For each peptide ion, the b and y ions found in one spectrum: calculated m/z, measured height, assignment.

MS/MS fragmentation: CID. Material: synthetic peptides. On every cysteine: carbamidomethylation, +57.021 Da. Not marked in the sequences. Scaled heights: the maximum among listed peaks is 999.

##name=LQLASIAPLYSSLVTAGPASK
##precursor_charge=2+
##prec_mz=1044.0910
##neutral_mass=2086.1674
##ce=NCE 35
|MZ|RelativeIntensity|Ion|
|-----|-----|-----|
|1390.76|999|y14|
|1461.79|500|y15|
|1017.56|110|y11|
|631.34|100|y7|
|697.42|80|b7|
|1661.91|70|y17|
|459.26|60|y5|
|1180.62|60|y12|
|1574.88|60|y16|
|626.39|50|b6|
|730.41|40|y8|
|930.53|40|y10|
|530.29|30|y6|
|923.52|30|y19(2+)|
|1456.84|30|b14|
|1732.95|30|y18|
|402.23|20|y4|
|426.27|20|b4|
|513.30|20|b5|
|731.40|20|y15(2+)|
|843.49|20|y9|
|1628.93|20|b16|
|355.23|10|b3|
|907.56|10|b9|
|1070.62|10|b10|
|1157.66|10|b11|
|1293.70|10|y13|
|1357.77|10|b13|
|1846.03|10|y19|

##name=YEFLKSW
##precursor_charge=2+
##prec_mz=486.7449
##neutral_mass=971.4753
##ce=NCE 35
|MZ|RelativeIntensity|Ion|
|-----|-----|-----|
|680.38|999|y5|
|293.11|529|b2|
|681.36|340|b5|
|533.31|140|y4|
|420.22|90|y3|
|440.18|90|b3|
|809.42|40|y6|
|292.13|30|y2|
|553.27|30|b4|
|768.39|30|b6|
|205.10|20|y1|
|340.69|20|y5(2+)|
|384.70|20|b6(2+)|
|405.21|20|y6(2+)|

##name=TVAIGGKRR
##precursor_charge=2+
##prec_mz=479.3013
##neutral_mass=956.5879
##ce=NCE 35
|MZ|RelativeIntensity|Ion|
|-----|-----|-----|
|379.24|999|y7(2+)|
|175.12|963|y1|
|783.48|928|b8|
|343.72|749|y6(2+)|
|272.16|714|b3|
|201.12|678|b2|
|573.36|535|y5|
|757.48|357|y7|
|442.27|285|b5|
|428.78|250|y8(2+)|
|459.32|214|y3|
|499.29|178|b6|
|686.44|178|y6|
|287.18|143|y5(2+)|
|314.19|143|b7(2+)|
|385.24|143|b4|
|516.34|143|y4|
|331.22|107|y2|
|392.25|107|b8(2+)|
|627.38|107|b7|
|258.67|71|y4(2+)|

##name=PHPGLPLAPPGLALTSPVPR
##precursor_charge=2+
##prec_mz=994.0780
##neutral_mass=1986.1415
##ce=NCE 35
|MZ|RelativeIntensity|Ion|
|-----|-----|-----|
|877.02|999|y18(2+)|
|1204.70|899|y12|
|1485.88|460|y15|
|783.45|340|b8|
|743.44|200|y15(2+)|
|502.28|190|b5|
|1275.74|100|y13|
|1753.04|80|y18|
|602.86|60|y12(2+)|
|945.55|60|y19(2+)|
|977.56|50|b10|
|712.41|40|b7|
|1107.65|40|y11|
|769.46|30|y7|
|389.19|20|b4|
|468.29|20|y4|
|555.32|20|y5|
|656.37|20|y6|
|799.99|20|y16(2+)|
|840.49|20|y8|
|880.50|20|b9|
|1388.83|20|y14|
|638.37|10|y13(2+)|
|953.58|10|y9|
|1331.78|10|b14|
|1432.83|10|b15|
|1598.96|10|y16|

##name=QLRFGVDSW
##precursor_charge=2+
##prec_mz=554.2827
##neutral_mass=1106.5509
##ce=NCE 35
|MZ|RelativeIntensity|Ion|
|-----|-----|-----|
|545.32|999|b4|
|292.13|240|y2|
|903.47|190|b8|
|701.41|160|b6|
|816.44|150|b7|
|205.10|140|y1|
|452.24|100|b8(2+)|
|407.16|80|y3|
|710.31|80|y6|
|866.42|80|y7|
|398.25|70|b3|
|408.72|20|b7(2+)|
|506.22|20|y4|
|602.34|20|b5|
|242.15|10|b2|
|563.25|10|y5|

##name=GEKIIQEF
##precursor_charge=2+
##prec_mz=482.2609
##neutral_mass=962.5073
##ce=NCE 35
|MZ|RelativeIntensity|Ion|
|-----|-----|-----|
|541.33|999|b5|
|798.44|779|b7|
|669.39|739|b6|
|423.19|719|y3|
|649.36|350|y5|
|166.09|340|y1|
|295.13|250|y2|
|428.25|250|b4|
|399.72|220|b7(2+)|
|777.45|220|y6|
|536.27|180|y4|
|315.17|120|b3|
|187.07|70|b2|
|335.20|20|b6(2+)|

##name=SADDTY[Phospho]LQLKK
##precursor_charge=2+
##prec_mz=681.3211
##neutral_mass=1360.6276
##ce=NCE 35
|MZ|RelativeIntensity|Ion|
|-----|-----|-----|
|602.29|999|y9(2+)|
|544.77|340|y8(2+)|
|973.51|330|y7|
|872.46|280|y6|
|629.43|260|y5|
|1088.54|170|y8|
|1203.57|140|y9|
|637.81|130|y10(2+)|
|516.35|120|y4|
|1087.43|120|b9|
|974.35|110|b8|
|389.13|90|b4|
|388.29|80|y3|
|274.10|60|b3|
|275.21|60|y2|
|733.21|60|b6|
|846.29|60|b7|
|490.18|50|b5|
|1215.53|50|b10|
|436.74|20|y6(2+)|
|608.27|10|b10(2+)|

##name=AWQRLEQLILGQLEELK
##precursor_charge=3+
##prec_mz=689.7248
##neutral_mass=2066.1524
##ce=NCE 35
|MZ|RelativeIntensity|Ion|
|-----|-----|-----|
|569.82|999|b9(2+)|
|816.45|849|y7|
|626.36|829|b10(2+)|
|929.53|490|y8|
|513.28|310|b8(2+)|
|518.28|230|y4|
|775.45|210|b13(2+)|
|904.49|210|b15(2+)|
|389.24|160|y3|
|718.90|160|b12(2+)|
|839.97|140|b14(2+)|
|655.37|130|b5|
|961.03|120|b16(2+)|
|1138.64|120|b9|
|465.27|110|y8(2+)|
|841.50|90|y14(2+)|
|759.42|80|y6|
|631.37|70|y5|
|654.87|60|b11(2+)|
|260.20|50|y2|
|905.53|50|y15(2+)|
|1025.55|40|b8|
|784.41|30|b6|
|912.47|30|b7|
|1042.61|30|y9|
|1251.72|30|b10|
|258.12|20|b2|
|386.18|20|b3|
|456.74|20|b7(2+)|

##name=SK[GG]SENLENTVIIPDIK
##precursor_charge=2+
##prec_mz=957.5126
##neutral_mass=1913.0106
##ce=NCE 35
|MZ|RelativeIntensity|Ion|
|-----|-----|-----|
|1442.75|999|b12|
|472.28|839|y4|
|585.36|350|y5|
|1329.66|320|b11|
|698.44|210|y6|
|1216.58|160|b10|
|1584.85|160|y14|
|1141.65|130|y10|
|1654.83|100|b14|
|1012.60|90|y9|
|902.42|80|b7|
|773.38|70|b6|
|1254.73|70|y11|
|1368.77|70|y12|
|797.51|60|y7|
|898.56|50|y8|
|1117.51|40|b9|
|1497.82|40|y13|
|330.18|30|b2|
|417.21|30|b3|
|884.46|30|b15(2+)|
|1016.46|30|b8|
|375.22|20|y3|
|546.25|20|b4|
|660.29|20|b5|
|749.41|20|y13(2+)|
|827.92|20|b14(2+)|
|914.00|20|y15(2+)|
|770.40|10|b13(2+)|
|1539.80|10|b13|

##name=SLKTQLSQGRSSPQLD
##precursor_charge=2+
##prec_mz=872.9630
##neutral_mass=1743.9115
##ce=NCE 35
|MZ|RelativeIntensity|Ion|
|-----|-----|-----|
|806.44|999|b15(2+)|
|1074.52|559|y10|
|772.90|529|y14(2+)|
|1273.69|529|b12|
|749.90|440|b14(2+)|
|1187.60|330|y11|
|1416.71|260|y13|
|859.43|240|y8|
|472.24|230|y4|
|758.44|210|b7|
|671.41|180|b6|
|987.49|180|y9|
|829.45|150|y15(2+)|
|1099.62|140|b10|
|1315.66|130|y12|
|802.41|110|y7|
|558.32|100|b5|
|1186.65|90|b11|
|559.27|80|y5|
|594.30|50|y11(2+)|
|685.87|50|b13(2+)|
|708.86|50|y13(2+)|
|886.50|50|b8|
|430.27|40|b4|
|637.35|40|b12(2+)|
|646.30|40|y6|
|943.52|40|b9|
|329.22|30|b3|
|443.75|20|b8(2+)|
|537.76|20|y10(2+)|
|550.31|20|b10(2+)|
|658.33|20|y12(2+)|
|494.25|10|y9(2+)|
|1370.74|10|b13|

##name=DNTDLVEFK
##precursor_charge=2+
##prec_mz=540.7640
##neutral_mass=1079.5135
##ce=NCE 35
|MZ|RelativeIntensity|Ion|
|-----|-----|-----|
|851.45|999|y7|
|522.29|916|y4|
|423.22|666|y3|
|750.40|583|y6|
|294.18|416|y2|
|230.08|333|b2|
|658.30|333|b6|
|559.24|250|b5|
|635.38|250|y5|
|331.12|166|b3|
|787.35|166|b7|
|446.15|83|b4|
|934.42|83|b8|

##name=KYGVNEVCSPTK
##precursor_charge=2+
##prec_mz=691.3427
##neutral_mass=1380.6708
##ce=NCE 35
|MZ|RelativeIntensity|Ion|
|-----|-----|-----|
|1090.52|999|y10|
|1253.58|999|y11|
|934.43|699|y8|
|627.30|400|y11(2+)|
|432.25|300|y4|
|592.28|300|y5|
|1037.47|300|b9|
|345.21|200|y3|
|790.41|200|b7|
|820.39|200|y7|
|950.44|200|b8|
|1235.57|200|b11|
|448.26|100|b4|
|1033.50|100|y9|

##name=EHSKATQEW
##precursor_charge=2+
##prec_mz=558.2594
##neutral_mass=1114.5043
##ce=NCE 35
|MZ|RelativeIntensity|Ion|
|-----|-----|-----|
|849.41|999|y7|
|456.21|749|b8(2+)|
|205.10|416|y1|
|493.74|416|y8(2+)|
|267.11|333|b2|
|462.20|333|y3|
|782.38|333|b7|
|334.14|250|y2|
|634.28|250|y5|
|762.38|250|y6|
|911.42|250|b8|
|563.25|83|y4|
|654.32|83|b6|

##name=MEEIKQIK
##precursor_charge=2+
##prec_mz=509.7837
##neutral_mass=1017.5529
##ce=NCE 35
|MZ|RelativeIntensity|Ion|
|-----|-----|-----|
|758.48|999|y6|
|629.43|470|y5|
|759.37|430|b6|
|261.09|390|b2|
|390.13|380|b3|
|872.45|310|b7|
|444.26|300|y7(2+)|
|887.52|300|y7|
|516.35|190|y4|
|388.26|140|y3|
|379.74|120|y6(2+)|
|260.20|70|y2|
|503.22|60|b4|
|631.31|50|b5|
|147.11|30|y1|
|258.68|30|y4(2+)|
|380.19|30|b6(2+)|
|315.22|20|y5(2+)|